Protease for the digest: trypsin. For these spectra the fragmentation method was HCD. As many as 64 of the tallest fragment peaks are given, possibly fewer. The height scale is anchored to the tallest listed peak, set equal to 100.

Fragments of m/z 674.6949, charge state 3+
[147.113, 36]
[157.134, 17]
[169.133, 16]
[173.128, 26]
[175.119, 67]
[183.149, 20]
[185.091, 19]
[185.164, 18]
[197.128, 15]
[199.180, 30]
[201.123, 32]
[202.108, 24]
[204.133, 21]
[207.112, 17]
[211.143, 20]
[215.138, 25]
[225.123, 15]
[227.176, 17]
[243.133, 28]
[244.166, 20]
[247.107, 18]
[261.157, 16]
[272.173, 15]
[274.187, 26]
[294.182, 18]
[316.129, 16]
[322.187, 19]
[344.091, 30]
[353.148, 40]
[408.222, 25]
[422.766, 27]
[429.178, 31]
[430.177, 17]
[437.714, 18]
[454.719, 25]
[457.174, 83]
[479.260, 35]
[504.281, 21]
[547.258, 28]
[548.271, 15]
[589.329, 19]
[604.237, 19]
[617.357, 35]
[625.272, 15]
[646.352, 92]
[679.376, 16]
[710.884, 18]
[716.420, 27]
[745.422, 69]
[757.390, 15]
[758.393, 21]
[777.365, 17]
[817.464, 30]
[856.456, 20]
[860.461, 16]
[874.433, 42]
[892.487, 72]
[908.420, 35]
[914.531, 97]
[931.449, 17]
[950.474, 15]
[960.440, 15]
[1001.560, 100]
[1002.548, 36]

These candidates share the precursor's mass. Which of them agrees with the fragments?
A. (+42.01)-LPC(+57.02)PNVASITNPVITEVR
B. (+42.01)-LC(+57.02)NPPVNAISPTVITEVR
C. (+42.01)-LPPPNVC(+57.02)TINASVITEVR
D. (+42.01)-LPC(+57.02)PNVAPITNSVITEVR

Answer: B

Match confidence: 0.85
Matched peaks: y1+ at 175.119, y2+ at 274.187, int PPV at 294.182, b2+ at 316.129, int NPPV at 408.222, b3+ at 430.177, int PPVNA at 479.260, y4+ at 504.281, y5+ at 617.357, y6+ at 716.420, y7+ at 817.464, b8+ at 908.420, y8+ at 914.531, y9+ at 1001.560